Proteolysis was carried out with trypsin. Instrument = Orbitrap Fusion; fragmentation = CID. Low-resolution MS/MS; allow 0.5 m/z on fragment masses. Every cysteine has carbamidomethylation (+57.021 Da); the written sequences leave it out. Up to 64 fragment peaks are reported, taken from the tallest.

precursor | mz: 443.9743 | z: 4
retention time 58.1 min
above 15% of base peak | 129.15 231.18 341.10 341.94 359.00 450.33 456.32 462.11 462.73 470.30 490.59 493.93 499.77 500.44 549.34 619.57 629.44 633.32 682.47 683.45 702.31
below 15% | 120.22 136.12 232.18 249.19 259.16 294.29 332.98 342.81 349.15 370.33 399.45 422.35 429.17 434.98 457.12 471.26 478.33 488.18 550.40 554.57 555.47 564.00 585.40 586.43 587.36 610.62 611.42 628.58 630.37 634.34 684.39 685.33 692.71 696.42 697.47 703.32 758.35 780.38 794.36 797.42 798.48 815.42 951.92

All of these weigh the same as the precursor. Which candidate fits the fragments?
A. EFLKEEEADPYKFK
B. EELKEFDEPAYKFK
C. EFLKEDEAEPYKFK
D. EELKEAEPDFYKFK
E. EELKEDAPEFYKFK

Answer: A (EFLKEEEADPYKFK).

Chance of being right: 99%
Peak labels:
y2 294.29
y3 422.35
y4 585.40
y5 682.47
y5++ 341.94
y6 797.42
y6++ 399.45
y7++ 434.98
y9++ 564.00
y10++ 628.58
y11++ 692.71
y11+++ 462.11
y1-H2O 129.15
y6-NH3 780.38
b2-H2O 259.16
b6-H2O 758.35
a2 249.19
imm. F 120.22
imm. Y 136.12
y6 isotope 798.48